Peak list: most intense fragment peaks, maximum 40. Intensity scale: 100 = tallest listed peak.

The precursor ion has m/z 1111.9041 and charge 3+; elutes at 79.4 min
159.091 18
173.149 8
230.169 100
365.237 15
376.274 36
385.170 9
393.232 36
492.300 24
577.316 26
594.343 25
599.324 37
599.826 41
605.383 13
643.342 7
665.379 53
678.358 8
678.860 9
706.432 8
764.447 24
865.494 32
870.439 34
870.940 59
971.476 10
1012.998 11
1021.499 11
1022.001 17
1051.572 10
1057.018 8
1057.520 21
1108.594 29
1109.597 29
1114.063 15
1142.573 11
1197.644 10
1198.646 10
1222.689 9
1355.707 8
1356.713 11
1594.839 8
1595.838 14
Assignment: [TMT6plex]-YVLTGRYDSAPATDGSGTALGWTVAW[Dioxidation]K[TMT6plex]
Confidence: 90%
Formula: C145[13C]8H231N35[15N]2O46
Theoretical neutral mass: 3332.7083 Da
Intensity explained: 89%
Annotation:
ion	m/z
y1+ +K[TMT6plex]	376.27
y2+ +W[Dioxidation]	594.34
y3+ +A	665.38
y4+ +V	764.45
y5+ +T	865.49
y6+ +W	1051.57
y7+ +G	1108.59
y13+	1594.84
b1+ +[TMT6plex]-Y	393.23
b2+ +V	492.30
b3+ +L	605.38
b4+ +T	706.43
b8+	1197.64
b8++	599.32
b10+ +SA	1355.71
b10++	678.36
b14++	870.44
b18++	1021.50
b19++ +A	1057.02
y2-NH3+	577.32
a1+	365.24
int PATD	385.17
immonium W	159.09
cleaved tag	230.17
b8++ iso1	599.83
b10++ iso1	678.86
b14++ iso1	870.94
b18++ iso1	1022.00
y7+ iso1	1109.60
b8+ iso1	1198.65
b10+ iso1	1356.71
y13+ iso1	1595.84

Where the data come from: The sample was sourced from Mus musculus. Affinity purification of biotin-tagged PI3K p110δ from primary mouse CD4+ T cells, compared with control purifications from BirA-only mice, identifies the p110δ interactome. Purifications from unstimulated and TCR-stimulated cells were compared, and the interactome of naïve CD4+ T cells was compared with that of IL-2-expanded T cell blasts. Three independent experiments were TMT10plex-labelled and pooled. The sample: material: CD4+ T cell blasts; extract: streptavidin affinity purification; mixed: p110δ-AviTag vs control pull-down, unstimulated vs TCR-stimulated. The protease used was trypsin. The spectra come from Q Exactive Plus, and fragmentation was by HCD.